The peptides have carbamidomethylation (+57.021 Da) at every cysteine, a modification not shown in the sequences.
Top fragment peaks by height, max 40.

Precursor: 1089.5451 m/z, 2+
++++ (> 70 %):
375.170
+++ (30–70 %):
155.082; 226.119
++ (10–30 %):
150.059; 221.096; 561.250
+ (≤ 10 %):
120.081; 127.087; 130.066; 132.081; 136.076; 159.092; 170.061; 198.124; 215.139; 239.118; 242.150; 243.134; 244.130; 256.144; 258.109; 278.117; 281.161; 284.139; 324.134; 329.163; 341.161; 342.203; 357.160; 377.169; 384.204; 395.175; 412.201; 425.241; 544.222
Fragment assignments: 127.087 internal PG-CO, 136.076 imm. Y, 150.059 y(1), 155.082 internal PG, 159.092 imm. W, 215.139 a(2), 221.096 y(2), 226.119 internal PGA, 242.150 internal IQ, 243.134 b(2), 256.144 internal WP-CO, 258.109 internal QE, 278.117 y(3), 284.139 internal WP, 341.161 internal WPG, 342.203 b(3), 357.160 y(4)-H2O, 375.170 y(4), 412.201 internal WPGA, 561.250 y(5)
Top hit: EIVIQESIESYGAVVWPGAM
Match probability: 90%
Monoisotopic mass: 2177.0715 Da
Protein: Protein-lysine methyltransferase METTL21C (METTL21C, Q5VZV1)
Neutral mass: 2177.076 Da

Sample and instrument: Species: Homo sapiens. These are HCD spectra.